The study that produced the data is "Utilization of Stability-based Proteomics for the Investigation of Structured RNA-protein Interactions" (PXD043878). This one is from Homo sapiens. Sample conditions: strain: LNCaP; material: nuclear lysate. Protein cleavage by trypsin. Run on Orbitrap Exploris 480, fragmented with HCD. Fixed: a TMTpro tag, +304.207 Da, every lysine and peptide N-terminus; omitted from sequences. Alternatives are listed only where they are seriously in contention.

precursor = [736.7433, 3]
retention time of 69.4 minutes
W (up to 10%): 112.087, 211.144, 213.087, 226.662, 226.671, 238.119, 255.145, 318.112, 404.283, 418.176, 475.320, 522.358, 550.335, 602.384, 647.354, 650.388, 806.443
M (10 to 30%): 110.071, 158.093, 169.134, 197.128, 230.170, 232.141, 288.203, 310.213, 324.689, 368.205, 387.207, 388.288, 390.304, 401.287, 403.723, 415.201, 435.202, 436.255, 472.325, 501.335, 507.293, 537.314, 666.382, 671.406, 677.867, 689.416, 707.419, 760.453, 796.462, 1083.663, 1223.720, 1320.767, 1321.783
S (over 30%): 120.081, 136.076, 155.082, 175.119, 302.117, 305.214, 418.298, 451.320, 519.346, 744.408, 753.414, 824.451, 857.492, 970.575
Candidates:
* ITM[Oxidation]SAPGM[Oxidation]ILLPVIMER, probability 99%
Modified residues: oxidation on M3 and oxidation on M8; Monoisotopic mass: 2207.2052 Da; Matched intensity: 55%; Cleavages seen: 12 of 16; Protein's organism: Homo sapiens; Neutral mass: 2207.208 Da; Order taken from the database: P6-M8, V13-I14, M15-E16
Peak labels:
  744.408 y6
  175.119 y1
  302.117 internal PGM[Oxidation]
  418.298 b1
  857.492 y7
  305.214 intact tag
  824.451 b5
  970.575 y8
  519.346 b2
  753.414 b4
  1320.767 y12-CH4SO
  501.335 b2-H2O
  415.201 internal PGM[Oxidation]I
  1083.663 y9
  310.213 internal LPV
  760.453 b5-CH4SO
  390.304 a1
  158.093 y1-NH3
  689.416 b4-CH4SO
  666.382 b3
  1223.720 y11-CH4SO
  435.202 y3
  647.354 y5
  418.176 y3-NH3
  602.384 b3-CH4SO
  112.087 Imm-R-NH3
  806.443 b5-H2O